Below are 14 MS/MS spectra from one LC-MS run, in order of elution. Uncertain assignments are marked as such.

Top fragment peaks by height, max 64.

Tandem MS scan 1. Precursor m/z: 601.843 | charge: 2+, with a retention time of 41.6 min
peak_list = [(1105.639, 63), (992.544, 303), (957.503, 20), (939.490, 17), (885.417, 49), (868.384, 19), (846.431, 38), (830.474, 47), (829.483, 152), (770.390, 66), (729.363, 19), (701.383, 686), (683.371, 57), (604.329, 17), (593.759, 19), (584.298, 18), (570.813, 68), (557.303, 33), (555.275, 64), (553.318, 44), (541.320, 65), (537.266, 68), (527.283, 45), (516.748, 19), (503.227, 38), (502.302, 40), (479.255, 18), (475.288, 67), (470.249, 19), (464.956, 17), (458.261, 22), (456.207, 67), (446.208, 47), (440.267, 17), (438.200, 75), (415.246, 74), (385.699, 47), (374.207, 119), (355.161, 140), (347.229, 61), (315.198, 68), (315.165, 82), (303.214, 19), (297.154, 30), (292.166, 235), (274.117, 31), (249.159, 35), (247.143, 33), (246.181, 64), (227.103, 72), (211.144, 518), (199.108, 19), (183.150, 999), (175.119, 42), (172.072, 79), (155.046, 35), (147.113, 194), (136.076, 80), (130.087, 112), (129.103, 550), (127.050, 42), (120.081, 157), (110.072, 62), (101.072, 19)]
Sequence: PIYKPEQTVK
Reliability: high, 99%
Fragment matches: 101.07 imm. Q; 129.10 y1-H2O; 130.09 y1-NH3; 136.08 imm. Y; 147.11 y1; 183.15 a2; 199.11 internal-PE-CO; 211.14 b2; 227.10 internal-PE; 246.18 y2; 292.17 internal-YK; 347.23 y3; 355.16 internal-PEQ; 374.21 b3; 415.25 y7++; 456.21 internal-PEQT; 458.26 y4-NH3; 470.25 b8-H2O++; 475.29 y4; 479.26 b8++; 502.30 b4; 553.32 y9++; 555.28 internal-PEQTV; 604.33 y5; 683.37 y6-H2O; 701.38 y6; 829.48 y7; 939.49 b8-H2O; 957.50 b8; 992.54 y8; 1105.64 y9

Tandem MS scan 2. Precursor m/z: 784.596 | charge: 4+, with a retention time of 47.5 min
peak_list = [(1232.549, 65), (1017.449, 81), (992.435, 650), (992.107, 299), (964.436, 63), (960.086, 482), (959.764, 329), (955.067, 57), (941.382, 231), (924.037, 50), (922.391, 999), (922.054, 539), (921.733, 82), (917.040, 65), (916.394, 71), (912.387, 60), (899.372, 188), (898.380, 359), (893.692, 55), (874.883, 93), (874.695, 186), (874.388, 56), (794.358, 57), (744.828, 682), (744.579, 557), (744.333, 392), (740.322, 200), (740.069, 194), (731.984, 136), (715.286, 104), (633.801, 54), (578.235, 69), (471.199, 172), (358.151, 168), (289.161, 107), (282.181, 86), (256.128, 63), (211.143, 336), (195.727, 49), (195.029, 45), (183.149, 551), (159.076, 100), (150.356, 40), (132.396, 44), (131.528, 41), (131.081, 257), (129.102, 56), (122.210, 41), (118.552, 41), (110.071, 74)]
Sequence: SAPLAAGC[+57.0215]PDRC[+57.0215]EPARC[+57.0215]PPQPEHC[+57.0215]EGGR as its M+3 isotope
Reliability: medium, 80%
Runners-up: SAPLAAGC[+57.0215]PDRC[+57.0215]EPARC[+57.0215]PPQ[+0.9840]PEHC[+57.0215]EGGR as its M+2 isotope - very low, 10%
Fragment matches (first sequence): 110.07 imm. H; 131.08 a2; 159.08 b2; 183.15 internal-PL-CO; 211.14 internal-PL; 256.13 b3; 282.18 internal-APL; 289.16 y3; 358.15 y6++; 471.20 y8++; 578.24 y5; 715.29 y6; 874.39 y15++; 874.70 y22+++; 874.88 y15++ M+1; 898.38 y23+++; 922.05 y24+++; 922.39 b10-H2O; 941.38 y8; 959.76 y25+++; 992.11 y26+++; 992.44 y26+++ M+1

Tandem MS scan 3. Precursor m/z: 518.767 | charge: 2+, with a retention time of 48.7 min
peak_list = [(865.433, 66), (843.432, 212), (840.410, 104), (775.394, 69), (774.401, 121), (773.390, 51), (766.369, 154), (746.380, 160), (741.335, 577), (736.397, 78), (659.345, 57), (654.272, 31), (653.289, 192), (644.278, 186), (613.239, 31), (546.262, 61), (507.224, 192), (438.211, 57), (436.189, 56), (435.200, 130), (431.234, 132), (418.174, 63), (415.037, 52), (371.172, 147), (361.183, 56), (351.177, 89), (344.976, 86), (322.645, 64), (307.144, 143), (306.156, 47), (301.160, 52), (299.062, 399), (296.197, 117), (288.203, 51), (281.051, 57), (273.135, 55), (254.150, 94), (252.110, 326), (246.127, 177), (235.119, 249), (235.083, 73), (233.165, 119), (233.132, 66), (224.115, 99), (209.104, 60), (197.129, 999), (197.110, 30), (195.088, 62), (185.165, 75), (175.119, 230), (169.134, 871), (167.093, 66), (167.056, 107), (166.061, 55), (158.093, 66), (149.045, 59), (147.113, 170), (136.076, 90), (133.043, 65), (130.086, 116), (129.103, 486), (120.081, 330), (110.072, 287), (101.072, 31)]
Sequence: PVVPHAEC[+57.0215]K
Reliability: high, 99%
Fragment matches: 110.07 imm. H; 129.10 y1-H2O; 130.09 y1-NH3; 133.04 imm. C(cam); 147.11 y1; 169.13 a2; 197.13 b2; 209.10 internal-HA; 235.12 internal-PH; 296.20 b3; 306.16 internal-PHA; 307.14 y2; 322.65 y5++; 371.17 y6++; 418.17 y3-H2O; 435.20 internal-PHAE; 436.19 y3; 507.22 y4; 644.28 y5; 741.34 y6; 840.41 y7

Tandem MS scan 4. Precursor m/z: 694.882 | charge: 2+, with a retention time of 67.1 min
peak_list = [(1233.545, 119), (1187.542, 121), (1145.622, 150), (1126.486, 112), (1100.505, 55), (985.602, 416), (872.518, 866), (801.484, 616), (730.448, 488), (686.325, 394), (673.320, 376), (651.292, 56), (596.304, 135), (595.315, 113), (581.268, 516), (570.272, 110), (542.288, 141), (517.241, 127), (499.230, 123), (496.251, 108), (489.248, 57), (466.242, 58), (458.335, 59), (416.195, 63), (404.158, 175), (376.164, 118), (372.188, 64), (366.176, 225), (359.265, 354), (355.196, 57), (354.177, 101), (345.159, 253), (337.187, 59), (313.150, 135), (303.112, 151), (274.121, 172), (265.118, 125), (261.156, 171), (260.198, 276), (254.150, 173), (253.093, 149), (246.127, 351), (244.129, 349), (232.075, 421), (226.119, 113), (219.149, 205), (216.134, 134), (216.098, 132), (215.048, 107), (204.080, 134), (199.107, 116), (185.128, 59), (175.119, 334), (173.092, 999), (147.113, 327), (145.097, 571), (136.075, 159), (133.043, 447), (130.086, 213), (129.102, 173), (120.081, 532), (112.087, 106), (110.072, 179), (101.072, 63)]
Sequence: TAAC[+57.0215]LAAGNTVVIK
Reliability: high, 99%
Fragment matches: 129.10 y1-H2O; 130.09 y1-NH3; 133.04 imm. C(cam); 145.10 a2; 147.11 y1; 173.09 b2; 185.13 internal-LA; 204.08 internal-AC[+57.0215]-CO; 216.10 internal-NT; 216.13 a3; 226.12 b3-H2O; 232.08 internal-AC[+57.0215]; 244.13 b3; 246.13 internal-C[+57.0215]L-CO; 260.20 y2; 274.12 internal-C[+57.0215]L; 303.11 internal-AAC[+57.0215]; 345.16 internal-AC[+57.0215]L; 359.27 y3; 372.19 internal-GNTV; 376.16 a4; 404.16 b4; 416.20 internal-AAC[+57.0215]L; 458.34 y4; 489.25 a5; 499.23 b5-H2O; 517.24 b5; 570.27 b6-H2O; 730.45 y7; 801.48 y8; 872.52 y9; 985.60 y10; 1145.62 y11

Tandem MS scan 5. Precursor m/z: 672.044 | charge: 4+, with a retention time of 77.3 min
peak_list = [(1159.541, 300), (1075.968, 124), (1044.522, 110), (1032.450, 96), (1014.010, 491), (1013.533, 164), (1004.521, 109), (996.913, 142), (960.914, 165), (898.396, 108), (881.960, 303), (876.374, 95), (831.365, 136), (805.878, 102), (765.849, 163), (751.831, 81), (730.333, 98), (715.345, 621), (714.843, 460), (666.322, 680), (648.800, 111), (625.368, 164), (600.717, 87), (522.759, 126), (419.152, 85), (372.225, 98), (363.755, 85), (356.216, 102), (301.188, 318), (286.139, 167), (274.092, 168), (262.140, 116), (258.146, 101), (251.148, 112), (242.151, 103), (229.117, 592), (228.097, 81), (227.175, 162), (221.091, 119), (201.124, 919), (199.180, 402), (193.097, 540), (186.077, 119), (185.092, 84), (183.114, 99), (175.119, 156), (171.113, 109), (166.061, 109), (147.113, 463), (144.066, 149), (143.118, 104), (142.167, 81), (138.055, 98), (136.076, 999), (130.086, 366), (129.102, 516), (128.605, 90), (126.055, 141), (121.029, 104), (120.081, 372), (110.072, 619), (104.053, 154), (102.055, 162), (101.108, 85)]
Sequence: VEGYSGTAGDSMAYHN[+0.9840]GRSFSTFDK
Reliability: fairly high, 90%
Fragment matches: 101.11 imm. K; 102.06 imm. E; 104.05 imm. M; 110.07 imm. H; 120.08 imm. F; 129.10 y1-H2O; 130.09 y1-NH3; 136.08 imm. Y; 147.11 y1; 193.10 internal-GY-CO; 201.12 a2; 221.09 internal-GY; 229.12 b2; 258.15 a3; 262.14 y2; 286.14 b3; 522.76 y9++; 648.80 y11++; 730.33 y12++; 765.85 y13++; 831.37 y14++; 960.91 y17++; 1044.52 y9; 1159.54 y10

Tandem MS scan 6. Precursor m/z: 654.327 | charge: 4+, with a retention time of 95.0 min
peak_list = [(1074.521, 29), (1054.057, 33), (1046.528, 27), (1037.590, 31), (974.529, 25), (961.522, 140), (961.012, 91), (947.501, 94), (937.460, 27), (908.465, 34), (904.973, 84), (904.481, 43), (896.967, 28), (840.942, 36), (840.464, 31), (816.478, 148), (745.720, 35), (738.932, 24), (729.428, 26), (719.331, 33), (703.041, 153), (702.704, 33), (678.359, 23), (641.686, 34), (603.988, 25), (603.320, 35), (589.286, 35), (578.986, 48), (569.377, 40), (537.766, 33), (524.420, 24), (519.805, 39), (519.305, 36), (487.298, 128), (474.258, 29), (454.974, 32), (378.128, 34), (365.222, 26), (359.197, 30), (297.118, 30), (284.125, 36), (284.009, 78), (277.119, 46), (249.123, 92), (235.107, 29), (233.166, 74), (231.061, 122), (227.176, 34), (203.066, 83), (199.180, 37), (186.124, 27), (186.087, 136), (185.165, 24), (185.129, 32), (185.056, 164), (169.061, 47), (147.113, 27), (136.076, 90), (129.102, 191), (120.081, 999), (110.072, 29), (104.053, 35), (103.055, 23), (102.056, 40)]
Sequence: DDFEGQLESDRFLLMSGGKPSRK as its M+2 isotope
Reliability: high, 98%
Fragment matches: 102.06 imm. E; 104.05 imm. M; 120.08 imm. F; 129.10 y1-H2O; 147.11 y1; 186.09 internal-GQ; 186.12 internal-GK; 199.18 internal-LL-CO; 203.07 a2; 227.18 internal-LL; 231.06 b2; 249.12 internal-FE-CO; 277.12 internal-FE; 365.22 y7++; 378.13 b3; 474.26 y9++; 487.30 y4; 603.32 y16+++; 702.70 y19+++; 703.04 y19+++ M+1; 729.43 y7; 738.93 y13++; 745.72 y20+++; 816.48 y8; 904.48 y16++; 947.50 y9; 961.01 y17++; 961.52 y17++ M+1

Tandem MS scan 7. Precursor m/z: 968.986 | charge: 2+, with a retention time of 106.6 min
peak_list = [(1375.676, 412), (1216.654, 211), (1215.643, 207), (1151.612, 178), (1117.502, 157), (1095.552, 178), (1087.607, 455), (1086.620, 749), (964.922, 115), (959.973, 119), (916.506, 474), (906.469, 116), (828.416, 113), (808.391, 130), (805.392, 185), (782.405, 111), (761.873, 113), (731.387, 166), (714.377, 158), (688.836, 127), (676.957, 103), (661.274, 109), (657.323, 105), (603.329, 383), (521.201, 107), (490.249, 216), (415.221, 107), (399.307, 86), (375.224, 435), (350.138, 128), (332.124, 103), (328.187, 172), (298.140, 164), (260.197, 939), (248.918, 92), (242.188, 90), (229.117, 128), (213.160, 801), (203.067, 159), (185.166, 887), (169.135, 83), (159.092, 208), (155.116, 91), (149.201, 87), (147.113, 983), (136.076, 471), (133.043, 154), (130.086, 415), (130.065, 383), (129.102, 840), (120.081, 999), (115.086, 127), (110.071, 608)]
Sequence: VLDSFC[+57.0215]EGLK[+57.0215]QLDDLK
Reliability: fairly high, 90%
Fragment matches: 120.08 imm. F; 129.10 y1-H2O; 130.09 y1-NH3; 133.04 imm. C(cam); 147.11 y1; 185.17 a2; 203.07 internal-DS; 213.16 b2; 229.12 internal-LD; 242.19 y2-H2O; 260.20 y2; 328.19 b3; 375.22 y3; 415.22 b4; 490.25 y4; 603.33 y5; 714.38 y6-NH3; 731.39 y6; 761.87 y12++; 805.39 y13++; 916.51 y7; 959.97 parent-H2O++; 1086.62 y9; 1215.64 y10; 1216.65 y10 M+1; 1375.68 y11

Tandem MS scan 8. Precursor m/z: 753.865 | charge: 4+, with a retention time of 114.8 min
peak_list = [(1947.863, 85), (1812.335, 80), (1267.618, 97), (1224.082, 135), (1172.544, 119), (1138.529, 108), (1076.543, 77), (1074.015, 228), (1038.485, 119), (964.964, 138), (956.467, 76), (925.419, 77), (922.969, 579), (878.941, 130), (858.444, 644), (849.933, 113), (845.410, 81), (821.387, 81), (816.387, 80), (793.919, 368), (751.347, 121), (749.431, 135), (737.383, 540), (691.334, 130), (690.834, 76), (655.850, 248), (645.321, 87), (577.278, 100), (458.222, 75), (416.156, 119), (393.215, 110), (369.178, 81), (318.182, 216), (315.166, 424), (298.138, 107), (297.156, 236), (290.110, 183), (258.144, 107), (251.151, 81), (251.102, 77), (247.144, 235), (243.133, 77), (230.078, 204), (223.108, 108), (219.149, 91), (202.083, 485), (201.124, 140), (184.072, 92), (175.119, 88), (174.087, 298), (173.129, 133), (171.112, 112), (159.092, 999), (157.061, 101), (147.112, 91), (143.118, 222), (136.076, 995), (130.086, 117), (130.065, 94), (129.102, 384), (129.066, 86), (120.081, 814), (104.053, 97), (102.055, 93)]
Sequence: NSIYSGLEAFGDVKLEDTYFDRDVEK as its M+2 isotope
Reliability: fairly high, 90%
Fragment matches: 102.06 imm. E; 120.08 imm. F; 129.10 y1-H2O; 130.09 y1-NH3; 136.08 imm. Y; 147.11 y1; 174.09 a2; 184.07 b2-H2O; 202.08 b2; 258.14 y2-H2O; 297.16 b3-H2O; 298.14 b3-NH3; 315.17 b3; 878.94 y14++; 964.96 y16++; 1074.02 y18++; 1138.53 y19++; 1172.54 y9

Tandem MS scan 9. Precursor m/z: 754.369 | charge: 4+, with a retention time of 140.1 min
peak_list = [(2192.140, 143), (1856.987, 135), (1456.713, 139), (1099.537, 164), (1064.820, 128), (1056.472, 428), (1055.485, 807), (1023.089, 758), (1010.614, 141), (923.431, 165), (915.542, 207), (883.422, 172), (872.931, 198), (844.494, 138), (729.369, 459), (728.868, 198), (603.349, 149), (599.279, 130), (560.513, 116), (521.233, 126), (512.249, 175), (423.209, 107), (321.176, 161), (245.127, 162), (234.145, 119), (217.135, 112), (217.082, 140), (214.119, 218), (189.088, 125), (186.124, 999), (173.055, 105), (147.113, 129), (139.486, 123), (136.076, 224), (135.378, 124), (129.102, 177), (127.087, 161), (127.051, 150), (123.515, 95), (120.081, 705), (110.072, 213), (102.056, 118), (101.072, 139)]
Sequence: GDSSIRYFEITSEAPFLHYLSMFSSK as its M+2 isotope
Reliability: fairly high, 90%
Fragment matches: 102.06 imm. E; 110.07 imm. H; 120.08 imm. F; 129.10 y1-H2O; 136.08 imm. Y; 147.11 y1; 173.06 b2; 234.15 y2; 321.18 y3; 599.28 y5; 728.87 y12++; 729.37 y12++ M+1; 1055.49 b9; 1099.54 y9; 1456.71 y12

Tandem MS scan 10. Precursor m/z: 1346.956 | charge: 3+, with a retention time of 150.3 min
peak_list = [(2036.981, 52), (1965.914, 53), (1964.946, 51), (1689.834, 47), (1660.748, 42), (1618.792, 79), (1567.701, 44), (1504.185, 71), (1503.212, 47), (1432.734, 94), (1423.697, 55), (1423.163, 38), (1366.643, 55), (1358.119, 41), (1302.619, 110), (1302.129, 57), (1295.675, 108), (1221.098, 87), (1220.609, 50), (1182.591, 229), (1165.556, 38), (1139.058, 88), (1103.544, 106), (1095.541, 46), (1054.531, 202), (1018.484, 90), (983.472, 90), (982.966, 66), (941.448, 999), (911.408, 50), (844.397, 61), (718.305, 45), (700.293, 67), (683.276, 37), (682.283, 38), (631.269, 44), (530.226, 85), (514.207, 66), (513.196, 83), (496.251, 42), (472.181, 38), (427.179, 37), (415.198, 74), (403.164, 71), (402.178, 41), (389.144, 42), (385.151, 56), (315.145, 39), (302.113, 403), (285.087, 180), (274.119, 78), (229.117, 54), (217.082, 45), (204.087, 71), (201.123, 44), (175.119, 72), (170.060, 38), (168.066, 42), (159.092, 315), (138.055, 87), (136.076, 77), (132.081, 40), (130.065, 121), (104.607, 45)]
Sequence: LDVDTC[+57.0215]WQC[+57.0215]LEYYAGLAASMAGEHIQLPGGSFGYTR as its M+2 isotope
Reliability: fairly high, 90%
Fragment matches: 136.08 imm. Y; 159.09 imm. W; 175.12 y1; 201.12 a2; 217.08 internal-DT; 229.12 b2; 315.15 internal-WQ; 385.15 internal-C[+57.0215]LE-H2O; 402.18 internal-QC[+57.0215]L; 403.16 internal-C[+57.0215]LE; 496.25 y4; 844.40 y8; 941.45 y9; 1054.53 y10; 1165.56 y11-NH3; 1182.59 y11; 1295.68 y12; 1432.73 y13; 1618.79 y15; 1689.83 y16

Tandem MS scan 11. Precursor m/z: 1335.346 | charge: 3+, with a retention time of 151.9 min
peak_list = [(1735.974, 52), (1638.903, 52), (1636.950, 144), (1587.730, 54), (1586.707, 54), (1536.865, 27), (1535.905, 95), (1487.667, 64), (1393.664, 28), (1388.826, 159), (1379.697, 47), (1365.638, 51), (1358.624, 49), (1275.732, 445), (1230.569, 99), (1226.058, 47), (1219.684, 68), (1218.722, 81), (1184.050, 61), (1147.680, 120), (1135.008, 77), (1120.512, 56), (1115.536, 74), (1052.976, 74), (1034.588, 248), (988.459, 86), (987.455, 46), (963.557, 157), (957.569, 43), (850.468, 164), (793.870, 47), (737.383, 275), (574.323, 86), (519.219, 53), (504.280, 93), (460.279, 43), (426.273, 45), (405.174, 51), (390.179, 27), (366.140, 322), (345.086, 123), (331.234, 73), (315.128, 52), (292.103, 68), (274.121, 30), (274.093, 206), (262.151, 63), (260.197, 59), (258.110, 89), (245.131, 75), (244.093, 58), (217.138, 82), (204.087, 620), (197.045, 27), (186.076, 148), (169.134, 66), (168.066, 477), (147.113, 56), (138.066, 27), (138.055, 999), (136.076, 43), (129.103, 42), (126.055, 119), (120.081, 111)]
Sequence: LMEDLDRNKDQEVNFQEYVTFLGALALIYNEALK as its M+1 isotope
Reliability: high, 99%
Fragment matches: 120.08 imm. F; 129.10 y1-H2O; 136.08 imm. Y; 147.11 y1; 217.14 a2; 244.09 internal-DQ; 245.13 b2; 258.11 internal-QE; 260.20 y2; 315.13 internal-NEA; 331.23 y3; 390.18 internal-NFQ; 405.17 internal-FQE; 460.28 y4; 504.28 internal-LIYN; 519.22 internal-NFQE; 574.32 y5; 737.38 y6; 793.87 b13++; 850.47 y7; 963.56 y8; 987.46 b8; 988.46 b16++; 1034.59 y9; 1052.98 b17++; 1115.54 b9; 1147.68 y10; 1184.05 b19++; 1218.72 y11; 1226.06 b20-NH3++; 1230.57 b10; 1275.73 y12; 1358.62 b11; 1388.83 y13; 1487.67 b12; 1535.91 y14; 1636.95 y15; 1735.97 y16

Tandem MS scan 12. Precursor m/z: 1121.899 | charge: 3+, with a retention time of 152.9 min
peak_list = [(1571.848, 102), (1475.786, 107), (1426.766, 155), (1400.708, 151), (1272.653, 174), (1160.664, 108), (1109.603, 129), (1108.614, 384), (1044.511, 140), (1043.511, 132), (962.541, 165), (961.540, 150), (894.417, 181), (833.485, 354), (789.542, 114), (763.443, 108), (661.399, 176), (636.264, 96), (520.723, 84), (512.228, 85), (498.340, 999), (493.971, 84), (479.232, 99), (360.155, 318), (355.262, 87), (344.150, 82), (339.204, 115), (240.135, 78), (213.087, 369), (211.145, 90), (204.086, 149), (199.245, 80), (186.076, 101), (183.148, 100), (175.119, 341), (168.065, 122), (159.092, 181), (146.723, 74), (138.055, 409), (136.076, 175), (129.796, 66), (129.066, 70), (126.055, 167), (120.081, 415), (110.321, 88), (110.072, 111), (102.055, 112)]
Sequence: FPAAVVVEDDLEVAPDFFEYFQATYPLLR as its M+2 isotope
Reliability: fairly high, 90%
Fragment matches: 102.06 imm. E; 120.08 imm. F; 136.08 imm. Y; 175.12 y1; 183.15 internal-PL-CO; 211.15 internal-PL; 213.09 internal-PD; 240.14 internal-PAA; 339.20 internal-PAAV; 360.16 internal-PDF; 498.34 y4; 636.26 internal-PDFFE; 661.40 y5; 833.49 y7; 961.54 y8; 962.54 y8 M+1; 1043.51 b10; 1044.51 b10 M+1; 1108.61 y9; 1400.71 y11

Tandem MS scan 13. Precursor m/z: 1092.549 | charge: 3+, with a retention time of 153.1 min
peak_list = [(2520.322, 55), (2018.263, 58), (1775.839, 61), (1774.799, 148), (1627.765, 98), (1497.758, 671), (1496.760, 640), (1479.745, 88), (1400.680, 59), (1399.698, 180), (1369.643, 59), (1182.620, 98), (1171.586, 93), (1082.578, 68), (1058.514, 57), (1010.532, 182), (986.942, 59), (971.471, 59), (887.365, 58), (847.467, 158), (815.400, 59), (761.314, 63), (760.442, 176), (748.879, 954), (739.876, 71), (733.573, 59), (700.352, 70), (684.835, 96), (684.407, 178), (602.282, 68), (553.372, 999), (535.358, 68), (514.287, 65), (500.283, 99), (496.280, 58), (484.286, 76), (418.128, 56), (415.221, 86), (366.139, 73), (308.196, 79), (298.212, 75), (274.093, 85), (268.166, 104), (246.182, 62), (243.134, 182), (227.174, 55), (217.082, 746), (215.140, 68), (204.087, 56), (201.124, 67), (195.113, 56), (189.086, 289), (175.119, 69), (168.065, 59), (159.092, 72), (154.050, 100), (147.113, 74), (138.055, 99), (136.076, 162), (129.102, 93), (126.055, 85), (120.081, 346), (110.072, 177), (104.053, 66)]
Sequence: SELSGNMEELILALFMPPTYYDAWSLRK as its M+1 isotope
Reliability: low, 60%
Runners-up: something else - low, 40%
Fragment matches: 104.05 imm. M; 120.08 imm. F; 129.10 y1-H2O; 136.08 imm. Y; 147.11 y1; 159.09 imm. W; 189.09 a2; 195.11 internal-PP; 201.12 internal-LS; 215.14 internal-EL-CO; 217.08 b2; 227.17 internal-LI; 243.13 internal-EL; 298.21 internal-ILA; 700.35 y11++; 739.88 y12-H2O++; 748.88 y12++; 760.44 y6; 971.47 y16-NH3++; 1369.64 b13-H2O; 1399.70 y11; 1479.75 y12-NH3; 1496.76 y12; 1497.76 y12 M+1; 1627.77 y13

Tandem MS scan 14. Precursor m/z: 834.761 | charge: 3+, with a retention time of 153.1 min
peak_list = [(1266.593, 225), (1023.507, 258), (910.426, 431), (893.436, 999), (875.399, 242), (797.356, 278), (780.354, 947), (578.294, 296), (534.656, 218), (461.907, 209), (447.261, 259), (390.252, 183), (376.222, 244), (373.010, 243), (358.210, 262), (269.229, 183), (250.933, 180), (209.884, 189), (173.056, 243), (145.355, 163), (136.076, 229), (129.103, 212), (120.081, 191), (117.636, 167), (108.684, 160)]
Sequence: DGSQYFVLLIVTDGVISDMAQTK as its M+2 isotope
Reliability: fairly high, 90%
Fragment matches: 120.08 imm. F; 129.10 y1-H2O; 136.08 imm. Y; 173.06 b2; 358.21 y3-H2O; 376.22 y3; 447.26 y4; 578.29 y5; 780.35 y7; 797.36 b7; 893.44 y8; 910.43 b8; 1023.51 b9

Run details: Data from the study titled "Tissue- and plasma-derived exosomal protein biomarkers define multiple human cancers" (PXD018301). The study covers Homo sapiens and Mus musculus. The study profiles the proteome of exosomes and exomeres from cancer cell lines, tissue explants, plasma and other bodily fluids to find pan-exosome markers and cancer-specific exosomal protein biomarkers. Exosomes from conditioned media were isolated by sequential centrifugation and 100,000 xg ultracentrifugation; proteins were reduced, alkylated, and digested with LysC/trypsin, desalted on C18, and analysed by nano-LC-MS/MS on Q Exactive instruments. Sample details: material: exosomes from cell culture supernatant; extract: sequential ultracentrifugation, tryptic digest. Digestion: trypsin. Note that fragmentation was by HCD.